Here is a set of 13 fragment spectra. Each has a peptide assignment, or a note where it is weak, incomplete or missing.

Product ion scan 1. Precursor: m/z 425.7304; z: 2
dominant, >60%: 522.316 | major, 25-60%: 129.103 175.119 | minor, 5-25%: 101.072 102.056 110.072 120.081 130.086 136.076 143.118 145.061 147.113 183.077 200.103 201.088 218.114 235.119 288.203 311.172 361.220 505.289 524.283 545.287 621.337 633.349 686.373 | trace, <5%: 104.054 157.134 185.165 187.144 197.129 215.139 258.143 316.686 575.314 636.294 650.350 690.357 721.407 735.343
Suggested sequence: [Acetyl]-SAQPHLR
How sure: 98%
Elemental formula: C36H59N13O11; Cleavages seen: 5 of 6; Order taken from the database: P4-H5
Fragment assignments: 522.316: y4, 175.119: y1, 183.077: b2-H2O, 200.103: int. AQ, 633.349: y5-NH3, 101.072: imm. Q, 110.072: imm. H, 102.056: a1, 288.203: y2, 235.119: int. PH, 201.088: b2, 505.289: y4-NH3, 721.407: y6

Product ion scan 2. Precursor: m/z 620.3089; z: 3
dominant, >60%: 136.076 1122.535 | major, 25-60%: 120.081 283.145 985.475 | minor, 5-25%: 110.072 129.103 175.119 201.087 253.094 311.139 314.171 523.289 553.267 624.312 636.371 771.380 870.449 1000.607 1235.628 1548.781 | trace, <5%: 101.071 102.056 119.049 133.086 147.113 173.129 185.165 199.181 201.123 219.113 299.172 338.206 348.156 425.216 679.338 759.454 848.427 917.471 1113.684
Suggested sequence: YFAELIHDVFAQYSR
How sure: 99%
Elemental formula: C88H123N21O24; Cleavages seen: 9 of 14; Order taken from the database: A3-I6, F10-A11, Y13-S14
Fragment assignments: 136.076: imm. Y, 1122.535: y9, 283.145: a2, 120.081: imm. F, 985.475: y8, 870.449: y7, 771.380: y6, 1548.781: y13, 110.072: imm. H, 314.171: int. AEL, 201.087: int. AE, 175.119: y1, 311.139: b2, 253.094: int. HD, 553.267: y4, 102.056: imm. E, 348.156: int. FAE, 219.113: int. FA, 848.427: y14++, 101.071: imm. Q, 425.216: y3

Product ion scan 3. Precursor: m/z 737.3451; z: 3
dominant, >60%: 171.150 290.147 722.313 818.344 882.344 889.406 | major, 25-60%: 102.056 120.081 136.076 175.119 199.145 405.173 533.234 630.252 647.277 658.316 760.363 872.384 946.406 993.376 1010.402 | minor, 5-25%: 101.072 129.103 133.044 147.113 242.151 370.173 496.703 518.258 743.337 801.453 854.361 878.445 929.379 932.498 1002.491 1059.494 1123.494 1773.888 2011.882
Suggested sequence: VVPGTNYNLEIQC[Carbamidomethyl]GM[Oxidation]IDDR
How sure: 99%
Elemental formula: C92H148N26O33S2; Cleavages seen: 9 of 18; Order taken from the database: P3-E10, G14-M15
Fragment assignments: 882.344: y7, 171.150: a2, 290.147: y2, 818.344: y7-CH4SO, 722.313: y6, 175.119: y1, 1010.402: y8, 658.316: y6-CH4SO, 136.076: imm. Y, 647.277: y5-H2O, 946.406: y8-CH4SO, 199.145: b2, 405.173: y3, 533.234: int. PGTNY, 102.056: imm. E, 993.376: y8-NH3, 518.258: y4, 1123.494: y9, 370.173: int. PGTN, 101.072: imm. Q, 242.151: int. IQ, 2011.882: y17, 496.703: y8-H2O++, 133.044: imm. C(cam), 1059.494: y9-CH4SO

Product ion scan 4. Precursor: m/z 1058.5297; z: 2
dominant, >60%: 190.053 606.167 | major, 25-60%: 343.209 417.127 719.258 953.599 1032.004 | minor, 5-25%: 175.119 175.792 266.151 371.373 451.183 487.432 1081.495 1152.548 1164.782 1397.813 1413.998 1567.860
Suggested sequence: [Acetyl]-M[Oxidation]EDDGLMSNIIIVNGLPAR
How sure: 90%
Elemental formula: C89H150N24O31S2; Cleavages seen: 5 of 18; Order taken from the database: E2-G5, M7-L16, P17-A18
Fragment assignments: 606.167: b5, 190.053: b1, 417.127: int. EDDG, 719.258: b6, 343.209: y3, 1397.813: y13, 175.119: y1

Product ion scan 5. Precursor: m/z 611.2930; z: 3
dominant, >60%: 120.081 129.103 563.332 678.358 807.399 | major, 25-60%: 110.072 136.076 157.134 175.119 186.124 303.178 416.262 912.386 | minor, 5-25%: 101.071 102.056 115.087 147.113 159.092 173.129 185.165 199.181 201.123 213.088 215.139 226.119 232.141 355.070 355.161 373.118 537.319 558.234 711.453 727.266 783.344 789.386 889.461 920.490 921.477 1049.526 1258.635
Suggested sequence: GKPDC[Carbamidomethyl]PQEIEDFLAGR
How sure: 99%
Elemental formula: C78H122N22O27S; Cleavages seen: 11 of 15; Order taken from the database: G1-K2, P3-C5, P6-Q7
Fragment assignments: 807.399: y7, 678.358: y6, 120.081: imm. F, 563.332: y5, 303.178: y3, 912.386: b8, 186.124: b2, 416.262: y4, 175.119: y1, 373.118: int. PDC[Carbamidomethyl], 102.056: imm. E, 789.386: y7-H2O, 920.490: y8, 226.119: int. PQ, 232.141: y2, 355.161: int. PQE, 558.234: b5, 1049.526: y9, 783.344: b7, 101.071: imm. Q, 213.088: int. PD

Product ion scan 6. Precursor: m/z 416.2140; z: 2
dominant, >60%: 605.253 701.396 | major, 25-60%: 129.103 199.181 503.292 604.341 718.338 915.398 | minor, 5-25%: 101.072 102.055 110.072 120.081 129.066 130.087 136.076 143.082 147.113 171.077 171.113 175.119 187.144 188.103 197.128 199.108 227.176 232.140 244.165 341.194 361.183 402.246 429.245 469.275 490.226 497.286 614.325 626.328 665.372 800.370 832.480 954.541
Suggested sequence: IIDEEGR
How sure: 99%
Elemental formula: C34H58N10O14; Cleavages seen: 6 of 6; Order taken from the database: none
Fragment assignments: 605.253: y5, 199.181: a2, 718.338: y6, 490.226: y4, 175.119: y1, 102.055: imm. E, 232.140: y2, 227.176: b2, 361.183: y3

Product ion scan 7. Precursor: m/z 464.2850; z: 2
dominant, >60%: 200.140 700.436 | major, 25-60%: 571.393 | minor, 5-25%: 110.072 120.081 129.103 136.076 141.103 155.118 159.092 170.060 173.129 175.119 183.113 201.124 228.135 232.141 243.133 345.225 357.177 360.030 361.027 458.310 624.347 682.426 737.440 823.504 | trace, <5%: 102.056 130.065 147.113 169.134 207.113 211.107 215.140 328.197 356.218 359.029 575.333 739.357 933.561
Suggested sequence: NIELLLGR
How sure: 99%
Elemental formula: C41H74N12O12; Cleavages seen: 6 of 7; Order taken from the database: N1-I2
Fragment assignments: 700.436: y6, 200.140: a2, 571.393: y5, 458.310: y4, 228.135: b2, 175.119: y1, 345.225: y3, 682.426: y6-H2O, 357.177: b3, 232.141: y2, 243.133: int. IE, 215.140: int. IE-CO, 356.218: int. IEL, 211.107: b2-NH3, 328.197: y3-NH3, 102.056: imm. E

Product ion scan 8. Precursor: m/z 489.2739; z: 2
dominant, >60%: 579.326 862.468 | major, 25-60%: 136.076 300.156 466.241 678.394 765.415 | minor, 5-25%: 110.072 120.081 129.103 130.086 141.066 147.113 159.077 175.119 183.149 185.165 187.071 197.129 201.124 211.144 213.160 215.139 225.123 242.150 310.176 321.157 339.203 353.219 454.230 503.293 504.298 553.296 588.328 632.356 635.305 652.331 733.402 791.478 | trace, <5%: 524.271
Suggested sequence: ADLVIGAYR
How sure: 99%
Elemental formula: C44H72N12O13; Cleavages seen: 5 of 8; Order taken from the database: A1-D2, G6-Y8
Fragment assignments: 579.326: y5, 466.241: y4, 300.156: b3, 678.394: y6, 136.076: imm. Y, 175.119: y1, 185.165: int. LV-CO, 187.071: b2, 791.478: y7, 213.160: int. LV, 321.157: y2-NH3, 159.077: a2, 242.150: int. IGA

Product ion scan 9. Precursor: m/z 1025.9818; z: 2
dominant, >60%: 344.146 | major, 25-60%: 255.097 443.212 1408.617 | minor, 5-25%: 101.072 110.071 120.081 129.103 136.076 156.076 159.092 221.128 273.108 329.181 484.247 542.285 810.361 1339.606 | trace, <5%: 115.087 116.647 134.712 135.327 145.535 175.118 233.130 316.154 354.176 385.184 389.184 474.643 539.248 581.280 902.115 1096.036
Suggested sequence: [Acetyl]-TEAVVTPWSVEGDVNYDK
How sure: 90%
Elemental formula: C91H135N21O33; Cleavages seen: 7 of 17; Order taken from the database: T1-E2, P7-E11, G12-V14, N15-K18
Fragment assignments: 344.146: b3, 443.212: b4, 1408.617: y12, 255.097: b2-H2O, 136.076: imm. Y, 273.108: b2, 159.092: imm. W, 542.285: b5, 810.361: y7, 129.103: y1-H2O, 539.248: y4, 385.184: int. TPW, 316.154: a3

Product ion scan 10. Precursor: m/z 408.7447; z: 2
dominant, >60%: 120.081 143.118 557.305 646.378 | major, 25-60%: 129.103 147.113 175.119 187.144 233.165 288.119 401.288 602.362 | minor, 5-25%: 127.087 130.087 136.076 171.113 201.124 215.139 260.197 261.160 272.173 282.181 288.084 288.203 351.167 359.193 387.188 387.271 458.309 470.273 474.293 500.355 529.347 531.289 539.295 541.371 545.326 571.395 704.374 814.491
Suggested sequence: AVTADVLK
How sure: 99%
Elemental formula: C36H65N9O12; Cleavages seen: 5 of 7; Order taken from the database: A1-V2, D5-V6
Fragment assignments: 143.118: a2, 646.378: y6, 129.103: y1-H2O, 288.119: int. TAD, 147.113: y1, 171.113: b2, 260.197: y2, 387.188: int. VTAD, 130.087: y1-NH3, 545.326: y5, 474.293: y4

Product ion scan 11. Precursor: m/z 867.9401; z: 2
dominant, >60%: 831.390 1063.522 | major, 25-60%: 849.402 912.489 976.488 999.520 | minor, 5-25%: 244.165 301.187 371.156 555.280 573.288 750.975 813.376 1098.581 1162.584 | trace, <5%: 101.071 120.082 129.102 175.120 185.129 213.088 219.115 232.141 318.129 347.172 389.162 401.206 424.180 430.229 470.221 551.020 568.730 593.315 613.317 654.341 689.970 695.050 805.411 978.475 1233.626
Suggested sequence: LASETAVSPSASAM[Oxidation]AIGR
How sure: 90%
Elemental formula: C71H123N21O27S; Cleavages seen: 8 of 17; Order taken from the database: L1-A2, S3-E4, P9-I16
Fragment assignments: 1063.522: y11, 976.488: y10, 999.520: y11-CH4SO, 912.489: y10-CH4SO, 1162.584: y12, 555.280: b6-H2O, 244.165: a3, 573.288: b6, 175.120: y1, 654.341: b7-H2O, 1233.626: y13, 185.129: b2, 401.206: b4, 232.141: y2, 318.129: int. SET

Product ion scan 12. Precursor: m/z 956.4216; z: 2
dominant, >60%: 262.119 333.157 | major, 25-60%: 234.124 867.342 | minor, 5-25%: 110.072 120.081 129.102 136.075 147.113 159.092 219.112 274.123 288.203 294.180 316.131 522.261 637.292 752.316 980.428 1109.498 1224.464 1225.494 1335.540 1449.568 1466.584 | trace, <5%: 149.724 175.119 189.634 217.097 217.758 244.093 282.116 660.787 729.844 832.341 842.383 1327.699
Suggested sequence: NFALNQDELDDDNNFK
How sure: 99%
Elemental formula: C81H118N22O32; Cleavages seen: 10 of 15; Order taken from the database: N1-F2, N5-E8
Fragment assignments: 333.157: b3, 262.119: b2, 234.124: a2, 867.342: y7, 980.428: y8, 1466.584: y12, 120.081: imm. F, 129.102: y1-H2O, 637.292: y5, 147.113: y1, 752.316: y6, 522.261: y4, 219.112: int. FA, 1335.540: y11-NH3, 316.131: b3-NH3, 1449.568: y12-NH3, 294.180: y2, 244.093: int. QD

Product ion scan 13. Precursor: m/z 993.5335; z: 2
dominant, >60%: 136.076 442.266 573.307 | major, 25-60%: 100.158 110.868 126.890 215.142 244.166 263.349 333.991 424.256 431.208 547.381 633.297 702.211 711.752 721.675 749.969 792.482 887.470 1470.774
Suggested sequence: VSDTTLLQQLLNSMPTPK
How sure: 60%
Fragment assignments: 442.266: y4, 573.307: y5, 244.166: y2, 887.470: y8, 424.256: y4-H2O

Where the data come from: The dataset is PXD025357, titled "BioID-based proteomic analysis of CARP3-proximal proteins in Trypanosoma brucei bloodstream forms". The specimen is from Trypanosoma brucei. enzyme=trypsin. The instrument in this experiment was Q Exactive. The peak lists were processed by MaxQuant, which moves fragments of known charge to their 1+ m/z.